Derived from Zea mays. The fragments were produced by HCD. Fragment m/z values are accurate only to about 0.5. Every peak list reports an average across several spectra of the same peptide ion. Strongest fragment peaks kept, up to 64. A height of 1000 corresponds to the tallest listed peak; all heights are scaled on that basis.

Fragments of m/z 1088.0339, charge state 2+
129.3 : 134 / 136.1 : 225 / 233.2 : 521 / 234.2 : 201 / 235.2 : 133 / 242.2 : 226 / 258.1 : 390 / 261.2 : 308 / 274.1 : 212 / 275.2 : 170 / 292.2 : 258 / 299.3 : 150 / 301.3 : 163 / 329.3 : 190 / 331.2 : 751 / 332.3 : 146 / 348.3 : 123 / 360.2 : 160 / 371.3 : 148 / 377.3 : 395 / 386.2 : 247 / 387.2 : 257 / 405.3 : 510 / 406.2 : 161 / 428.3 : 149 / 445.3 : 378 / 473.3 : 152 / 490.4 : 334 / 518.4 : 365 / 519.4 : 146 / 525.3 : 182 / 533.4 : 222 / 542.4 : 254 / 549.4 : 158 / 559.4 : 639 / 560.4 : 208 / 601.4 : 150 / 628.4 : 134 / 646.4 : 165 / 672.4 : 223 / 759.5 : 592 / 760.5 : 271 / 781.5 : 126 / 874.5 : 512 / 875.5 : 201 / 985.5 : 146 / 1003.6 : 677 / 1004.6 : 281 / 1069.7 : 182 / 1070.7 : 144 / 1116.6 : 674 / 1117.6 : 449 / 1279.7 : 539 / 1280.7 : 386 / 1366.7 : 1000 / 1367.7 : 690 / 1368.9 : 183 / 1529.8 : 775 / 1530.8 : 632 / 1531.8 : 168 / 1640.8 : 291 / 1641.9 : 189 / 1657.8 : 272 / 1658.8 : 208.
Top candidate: IFSGLQYSYLEDSINNPSK
ID confidence: 0.99
Mods: none | Monoisotopic mass: 2174.0532 Da | Bond coverage: 16 of 18 | Residues whose order the peaks leave open: I1-F2, S18-K19
Peak assignments: y2+ (234.2) | y3+ (331.2) | y4+ (445.3) | y5+ (559.4) | y6+ (672.4) | y7+ (759.5) | y8+ (874.5) | y9+ (1003.6) | y10+ (1116.6) | y11+ (1279.7) | y12+ (1366.7) | y13+ (1529.8) | y14+ (1657.8) | b2+ (261.2) | b3+ (348.3) | b4+ (405.3) | b5+ (518.4) | b6+ (646.4) | y4-NH3+ (428.3) | y5-NH3+ (542.4) | y9-H2O+ (985.5) | y14-NH3+ (1640.8) | b4-H2O+ (387.2) | b6-H2O+ (628.4) | a2+ (233.2) | a4+ (377.3) | a5+ (490.4) | a7+ (781.5) | Y immonium (136.1) | b4+ isotope (406.2) | b5+ isotope (519.4) | y5+ isotope (560.4) | y7+ isotope (760.5) | y8+ isotope (875.5) | y9+ isotope (1004.6) | y10+ isotope (1117.6) | y11+ isotope (1280.7) | y12+ isotope (1367.7) | y13+ isotope (1530.8) | y14-NH3+ isotope (1641.9) | y14+ isotope (1658.8)